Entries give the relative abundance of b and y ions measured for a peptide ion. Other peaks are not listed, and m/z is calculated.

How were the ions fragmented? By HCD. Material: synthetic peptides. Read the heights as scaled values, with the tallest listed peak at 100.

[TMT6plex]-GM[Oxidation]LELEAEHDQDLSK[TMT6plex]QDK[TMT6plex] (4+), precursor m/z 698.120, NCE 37
287.1917, 5 (b1)
376.2757, 61 (y1)
434.2271, 10 (b2)
488.8132, 8 (y4++)
491.3027, 10 (y2)
532.3292, 24 (y5++)
547.3112, 14 (b3)
557.9737, 46 (y10+++)
588.8713, 55 (y6++)
600.9879, 4 (y11+++)
619.3613, 18 (y3)
624.6669, 12 (y12+++)
628.3131, 6 (b9++)
646.3847, 30 (y7++)
667.6812, 4 (y13+++)
676.3537, 42 (b4)
685.8266, 9 (b10++)
705.3759, 5 (y14+++)
710.4140, 58 (y8++)
767.9275, 100 (y9++)
789.4378, 21 (b5)
807.3694, 7 (b12++)
836.4570, 48 (y10++)
900.9783, 16 (y11++)
918.4804, 21 (b6)
936.4968, 17 (y12++)
989.5175, 14 (b7)
1001.0181, 8 (y13++)
1057.5602, 4 (y14++)
1063.6511, 6 (y5)
1118.5601, 23 (b8)
1176.7352, 4 (y6)
1207.5991, 4 (b17++)

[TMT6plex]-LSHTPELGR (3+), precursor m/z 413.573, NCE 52
175.1190, 48 (y1)
232.1404, 17 (y2)
343.2543, 100 (b1)
345.2245, 31 (y3)
430.2863, 67 (b2)
474.2671, 14 (y4)
571.3198, 7 (y5)

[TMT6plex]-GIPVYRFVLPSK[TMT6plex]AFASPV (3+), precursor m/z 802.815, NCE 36
215.1390, 100 (y2)
287.1917, 26 (b1)
302.1711, 16 (y3)
400.2757, 58 (b2)
458.2843, 26 (b6++)
531.8185, 6 (b7++)
581.3527, 10 (b8++)
596.3969, 19 (b4)
637.8948, 16 (b9++)
759.4603, 6 (b5)
908.5661, 3 (b12++)
944.0847, 6 (b13++)
1004.0851, 32 (y16++)
1017.6189, 13 (b14++)
1053.1375, 13 (b15++)
1096.6534, 16 (b16++)
1132.6564, 16 (y9)
1245.7405, 3 (y10)
1274.7822, 6 (b9)

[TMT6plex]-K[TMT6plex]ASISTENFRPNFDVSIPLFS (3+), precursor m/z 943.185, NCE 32
253.1183, 49 (y2)
366.2024, 4 (y3)
373.2523, 2 (b3++)
429.7943, 3 (b4++)
463.2551, 73 (y4)
473.3103, 2 (b5++)
523.8342, 1 (b6++)
576.3392, 3 (y5)
587.4281, 5 (b1)
588.3555, 2 (b7++)
645.3769, 2 (b8++)
658.4652, 2 (b2)
718.9111, 1 (b9++)
796.9617, 8 (b10++)
858.5813, 2 (b4)
902.5095, 1 (b12++)
976.0437, 2 (b13++)
1033.5573, 34 (b14++)
1083.0914, 12 (b15++)
1126.6074, 100 (b16++)
1183.1494, 87 (b17++)
1231.6758, 3 (b18++)
1288.2179, 11 (b19++)